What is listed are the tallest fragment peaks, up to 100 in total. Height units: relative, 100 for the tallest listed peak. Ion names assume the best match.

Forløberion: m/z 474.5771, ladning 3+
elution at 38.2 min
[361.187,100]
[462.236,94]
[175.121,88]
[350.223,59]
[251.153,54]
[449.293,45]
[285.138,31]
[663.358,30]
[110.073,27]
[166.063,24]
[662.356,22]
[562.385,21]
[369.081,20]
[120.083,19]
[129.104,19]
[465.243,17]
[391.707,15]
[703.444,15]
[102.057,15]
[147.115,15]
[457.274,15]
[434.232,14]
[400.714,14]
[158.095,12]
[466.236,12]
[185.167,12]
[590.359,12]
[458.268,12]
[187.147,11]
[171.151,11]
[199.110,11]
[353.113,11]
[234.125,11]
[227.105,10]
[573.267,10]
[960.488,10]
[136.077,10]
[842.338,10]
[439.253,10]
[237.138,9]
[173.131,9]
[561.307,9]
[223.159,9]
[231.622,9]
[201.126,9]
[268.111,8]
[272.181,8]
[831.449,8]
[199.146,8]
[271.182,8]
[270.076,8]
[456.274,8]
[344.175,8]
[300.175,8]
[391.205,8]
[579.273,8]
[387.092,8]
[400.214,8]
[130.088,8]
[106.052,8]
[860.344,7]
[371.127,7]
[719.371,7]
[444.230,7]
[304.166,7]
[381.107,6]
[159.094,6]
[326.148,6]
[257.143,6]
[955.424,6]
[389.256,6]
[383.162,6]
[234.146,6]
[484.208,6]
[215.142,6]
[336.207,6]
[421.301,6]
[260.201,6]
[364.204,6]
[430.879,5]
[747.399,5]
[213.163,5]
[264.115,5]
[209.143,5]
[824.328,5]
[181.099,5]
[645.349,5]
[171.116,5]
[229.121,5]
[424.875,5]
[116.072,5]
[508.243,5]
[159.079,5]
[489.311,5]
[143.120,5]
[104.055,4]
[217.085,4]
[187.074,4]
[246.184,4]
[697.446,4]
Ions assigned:
  175.121 y1 +R
  304.166 y2 +E
  361.187 y3 +G
  181.099 y3 2+
  462.236 y4 +T
  231.622 y4 2+
  860.344 y8
  251.153 b2 +IH
  350.223 b3 +V
  449.293 b4 +V
  831.449 b8
  960.488 b9 +E
  158.095 y1-NH3
  444.230 y4-H2O
  573.267 y5-H2O
  842.338 y8-H2O
  955.424 y9-H2O
  223.159 a2
  143.120 internal LG-CO
  159.079 internal TG
  171.116 internal LG
  171.151 internal VV-CO
  185.167 internal VL-CO
  187.074 internal GE
  199.146 internal VV
  209.143 internal HV-CO
  213.163 internal VL
  237.138 internal HV
  270.076 internal GN[-17.0265]D
  336.207 internal HVV
  383.162 internal LGN[-17.0265]D
  102.057 immonium E
  110.073 immonium H
Top hit: IHVVLGN[-17.0265]DETGER (70%)

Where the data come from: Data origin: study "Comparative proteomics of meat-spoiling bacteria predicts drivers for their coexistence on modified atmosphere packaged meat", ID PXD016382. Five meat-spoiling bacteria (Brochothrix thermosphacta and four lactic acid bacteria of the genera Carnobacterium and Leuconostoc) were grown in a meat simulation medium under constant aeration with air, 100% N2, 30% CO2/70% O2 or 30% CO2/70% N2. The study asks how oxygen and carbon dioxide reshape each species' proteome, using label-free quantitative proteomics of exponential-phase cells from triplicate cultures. Sample conditions: material: bacterial cells; medium: meat simulation medium; time: exponential growth phase. Protein cleavage by trypsin. Instrument and fragmentation method: Q Exactive HF-X, HCD.